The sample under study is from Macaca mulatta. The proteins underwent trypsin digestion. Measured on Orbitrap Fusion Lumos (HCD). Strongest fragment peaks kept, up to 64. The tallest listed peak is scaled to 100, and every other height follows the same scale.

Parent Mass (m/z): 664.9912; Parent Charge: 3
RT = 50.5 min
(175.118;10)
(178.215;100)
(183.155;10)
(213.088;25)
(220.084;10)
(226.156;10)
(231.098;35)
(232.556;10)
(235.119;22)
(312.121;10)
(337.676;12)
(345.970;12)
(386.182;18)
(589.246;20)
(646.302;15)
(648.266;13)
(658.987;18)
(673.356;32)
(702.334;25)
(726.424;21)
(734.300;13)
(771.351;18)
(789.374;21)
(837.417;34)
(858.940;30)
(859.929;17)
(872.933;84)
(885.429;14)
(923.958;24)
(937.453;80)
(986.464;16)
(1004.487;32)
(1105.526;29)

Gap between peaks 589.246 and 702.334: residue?
The separation is 113.088, consistent with leucine or isoleucine (L/I) at residue mass 113.084.

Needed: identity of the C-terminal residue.
Threonine [T].

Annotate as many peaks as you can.
231.098: y2-H2O, 386.182: b7-H2O 2+, 589.246: b5, 648.266: y6, 658.987: parent-H2O 3+, 673.356: b12 2+, 702.334: b6, 771.351: b7-H2O, 789.374: b7, 837.417: b15 2+, 872.933: b16 2+, 937.453: b17 2+, 986.464: y9-H2O, 1004.487: y9, 1105.526: y10

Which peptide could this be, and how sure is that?
C(cam)RGQSISVTSIRPC(cam)AAET
Estimated confidence: 99%
Close rivals: n/a

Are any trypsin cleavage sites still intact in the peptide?
The count is 1, after R2.

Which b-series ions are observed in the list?
b5, b6, b7, b12, b15, b16 and b17.

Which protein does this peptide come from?
Complement component C7 (C7, A0A1D5Q0A8), residues 837 to 854 (shared; other genes: 1).

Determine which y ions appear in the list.
y6, y9 and y10.